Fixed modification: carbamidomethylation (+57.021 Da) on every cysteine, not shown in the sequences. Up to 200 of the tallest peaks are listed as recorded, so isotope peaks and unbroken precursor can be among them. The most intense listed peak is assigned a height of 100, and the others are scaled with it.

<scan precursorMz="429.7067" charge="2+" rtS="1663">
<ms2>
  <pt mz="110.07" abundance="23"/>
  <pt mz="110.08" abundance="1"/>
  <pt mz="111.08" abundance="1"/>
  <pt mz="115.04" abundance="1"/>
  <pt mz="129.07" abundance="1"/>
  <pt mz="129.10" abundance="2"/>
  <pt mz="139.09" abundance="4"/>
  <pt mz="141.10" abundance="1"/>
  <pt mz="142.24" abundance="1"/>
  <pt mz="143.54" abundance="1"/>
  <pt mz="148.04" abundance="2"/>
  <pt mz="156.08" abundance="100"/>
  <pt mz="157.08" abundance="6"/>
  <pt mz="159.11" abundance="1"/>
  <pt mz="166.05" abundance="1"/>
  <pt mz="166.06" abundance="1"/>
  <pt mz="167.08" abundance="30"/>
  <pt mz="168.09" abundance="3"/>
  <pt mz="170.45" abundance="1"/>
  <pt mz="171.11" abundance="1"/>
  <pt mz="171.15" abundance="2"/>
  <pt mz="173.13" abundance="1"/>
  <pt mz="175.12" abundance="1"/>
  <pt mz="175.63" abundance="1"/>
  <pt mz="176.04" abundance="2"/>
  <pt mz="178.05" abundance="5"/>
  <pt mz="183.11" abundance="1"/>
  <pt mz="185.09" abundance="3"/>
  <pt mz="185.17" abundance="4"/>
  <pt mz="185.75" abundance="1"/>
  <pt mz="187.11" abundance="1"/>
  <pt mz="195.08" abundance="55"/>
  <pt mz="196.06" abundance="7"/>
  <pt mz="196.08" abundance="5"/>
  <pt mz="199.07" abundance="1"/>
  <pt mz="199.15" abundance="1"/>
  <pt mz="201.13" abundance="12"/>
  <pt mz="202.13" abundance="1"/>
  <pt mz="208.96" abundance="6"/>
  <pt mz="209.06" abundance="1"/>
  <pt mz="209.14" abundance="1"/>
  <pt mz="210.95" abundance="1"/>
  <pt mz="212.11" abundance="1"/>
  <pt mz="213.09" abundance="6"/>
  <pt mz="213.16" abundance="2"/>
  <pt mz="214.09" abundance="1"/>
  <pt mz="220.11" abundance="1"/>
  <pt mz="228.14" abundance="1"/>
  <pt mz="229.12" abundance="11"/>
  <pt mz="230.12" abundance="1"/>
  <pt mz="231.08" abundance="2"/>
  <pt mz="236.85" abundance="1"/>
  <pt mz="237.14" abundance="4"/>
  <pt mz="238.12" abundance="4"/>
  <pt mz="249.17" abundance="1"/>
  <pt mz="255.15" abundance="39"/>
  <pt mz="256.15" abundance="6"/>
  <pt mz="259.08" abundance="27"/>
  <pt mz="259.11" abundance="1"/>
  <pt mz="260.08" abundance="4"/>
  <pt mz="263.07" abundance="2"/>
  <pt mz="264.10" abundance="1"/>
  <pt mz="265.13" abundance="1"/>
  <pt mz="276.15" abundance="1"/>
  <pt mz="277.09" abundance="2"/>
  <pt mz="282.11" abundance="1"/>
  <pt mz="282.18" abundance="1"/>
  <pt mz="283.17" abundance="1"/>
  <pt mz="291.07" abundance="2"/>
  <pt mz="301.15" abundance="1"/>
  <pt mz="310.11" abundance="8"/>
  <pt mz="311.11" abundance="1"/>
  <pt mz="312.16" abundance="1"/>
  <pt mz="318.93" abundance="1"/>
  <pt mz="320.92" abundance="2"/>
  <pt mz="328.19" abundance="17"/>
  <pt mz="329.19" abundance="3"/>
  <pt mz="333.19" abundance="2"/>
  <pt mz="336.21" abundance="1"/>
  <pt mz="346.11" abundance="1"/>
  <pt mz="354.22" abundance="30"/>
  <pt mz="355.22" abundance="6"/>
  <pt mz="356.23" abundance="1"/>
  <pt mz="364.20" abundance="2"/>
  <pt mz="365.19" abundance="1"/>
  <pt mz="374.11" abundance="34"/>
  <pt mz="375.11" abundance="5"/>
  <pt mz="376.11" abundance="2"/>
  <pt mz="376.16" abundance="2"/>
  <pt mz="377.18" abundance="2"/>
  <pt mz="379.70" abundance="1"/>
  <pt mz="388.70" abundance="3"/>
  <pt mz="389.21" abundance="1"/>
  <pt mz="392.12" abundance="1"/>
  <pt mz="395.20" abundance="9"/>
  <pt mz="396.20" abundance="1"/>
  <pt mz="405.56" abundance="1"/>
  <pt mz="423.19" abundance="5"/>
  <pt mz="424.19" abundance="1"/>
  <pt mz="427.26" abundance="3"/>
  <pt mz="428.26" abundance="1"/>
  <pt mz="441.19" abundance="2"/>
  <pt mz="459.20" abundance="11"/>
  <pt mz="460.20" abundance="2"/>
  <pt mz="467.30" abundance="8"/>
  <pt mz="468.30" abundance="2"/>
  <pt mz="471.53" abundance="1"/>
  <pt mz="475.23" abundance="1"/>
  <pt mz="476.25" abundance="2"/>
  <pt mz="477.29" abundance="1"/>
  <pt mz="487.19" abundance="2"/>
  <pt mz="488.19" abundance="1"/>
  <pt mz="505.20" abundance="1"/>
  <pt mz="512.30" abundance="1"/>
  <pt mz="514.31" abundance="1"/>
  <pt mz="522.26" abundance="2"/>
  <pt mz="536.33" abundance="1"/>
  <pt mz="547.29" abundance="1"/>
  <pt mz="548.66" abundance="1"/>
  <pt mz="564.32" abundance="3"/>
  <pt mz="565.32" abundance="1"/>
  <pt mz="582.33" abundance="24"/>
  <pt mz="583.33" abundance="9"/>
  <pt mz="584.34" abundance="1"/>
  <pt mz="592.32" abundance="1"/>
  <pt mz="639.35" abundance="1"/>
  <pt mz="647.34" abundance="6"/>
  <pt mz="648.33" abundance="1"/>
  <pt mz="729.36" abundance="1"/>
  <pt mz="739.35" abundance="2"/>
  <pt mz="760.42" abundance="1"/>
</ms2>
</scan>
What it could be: {"EM[Oxidation]DIVVH": "99%"}
Theoretical neutral mass: 857.3953 Da; Precursor mass error: +4.1 ppm; Bond coverage: 6 of 6; Organism: Homo sapiens; Measured neutral mass: 857.399 Da
Annotated peaks: imm(H) (110.07), imm(H) 13C (111.08), y1 (156.08), y1 13C (157.08), int VV-CO (171.15), int IV-CO (185.17), int VV (199.15), int DI-CO (201.13), int DI-CO 13C (202.13), b2-CH4SO (213.09), int IV (213.16), b2-CH4SO 13C (214.09), int DI (229.12), int DI 13C (230.12), y2-H2O (237.14), y2 (255.15), y2 13C (256.15), b2-H2O (259.08), b2-H2O 13C (260.08), int M[Oxidation]D (263.07), b2 (277.09), int DIV (328.19), int DIV 13C (329.19), y6-CH4SO++ (333.19), y3-H2O (336.21), y3 (354.22), y3 13C (355.22), y3 13C2 (356.23), y6++ (365.19), b3-H2O (374.11), b3-H2O 13C (375.11), int M[Oxidation]DI (376.16), b3 (392.12), int DIVV (427.26), int DIVV 13C (428.26), y4 (467.30), y4 13C (468.30), int M[Oxidation]DIV (475.23), b4-H2O (487.19), b4-H2O 13C (488.19), b4 (505.20), y5-H2O (564.32), y5-H2O 13C (565.32), y5 (582.33), y5 13C (583.33), y5 13C2 (584.34), y6 (729.36)

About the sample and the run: The specimen is from Homo sapiens. Fragmentation mode: HCD.